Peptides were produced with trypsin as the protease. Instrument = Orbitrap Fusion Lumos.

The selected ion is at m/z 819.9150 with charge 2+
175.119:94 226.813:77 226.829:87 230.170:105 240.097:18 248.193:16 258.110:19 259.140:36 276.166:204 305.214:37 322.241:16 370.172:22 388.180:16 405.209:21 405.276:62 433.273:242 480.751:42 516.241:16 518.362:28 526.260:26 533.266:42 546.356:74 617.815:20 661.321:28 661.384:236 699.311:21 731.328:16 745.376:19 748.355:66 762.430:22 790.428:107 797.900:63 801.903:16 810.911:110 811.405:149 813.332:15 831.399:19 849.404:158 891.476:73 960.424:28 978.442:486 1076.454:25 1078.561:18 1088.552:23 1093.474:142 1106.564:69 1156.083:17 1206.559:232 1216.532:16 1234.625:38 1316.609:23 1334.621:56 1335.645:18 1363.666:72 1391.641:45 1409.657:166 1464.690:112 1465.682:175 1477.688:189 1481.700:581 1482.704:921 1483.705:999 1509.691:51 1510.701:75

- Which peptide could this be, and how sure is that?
  [+304.2071]-QLDETSQQETR, 0.99

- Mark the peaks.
  m/z 175.119: y1
m/z 240.097: internal QE-H2O
m/z 258.110: internal QE
m/z 259.140: y2-NH3
m/z 276.166: y2
m/z 305.214: tag ion
m/z 388.180: y3-NH3
m/z 405.209: y3
m/z 405.276: a1
m/z 433.273: b1
m/z 516.241: y4-NH3
m/z 518.362: a2
m/z 533.266: y4
m/z 546.356: b2
m/z 661.321: y5
m/z 661.384: b3
m/z 731.328: y6-NH3
m/z 748.355: y6
m/z 762.430: a4
m/z 790.428: b4
m/z 810.911: precursor-H2O^2
m/z 811.405: precursor-NH3^2
m/z 831.399: y7-H2O
m/z 849.404: y7
m/z 891.476: b5
m/z 978.442: y8
m/z 1076.454: y9-NH3
m/z 1088.552: b7-H2O
m/z 1093.474: y9
m/z 1106.564: b7
m/z 1206.559: y10
m/z 1234.625: b8
m/z 1363.666: b9

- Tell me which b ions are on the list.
  b1, b2, b3, b4, b5, b7, b8 and b9.

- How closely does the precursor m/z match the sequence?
  Computed m/z 819.9163, giving -1.6 ppm error.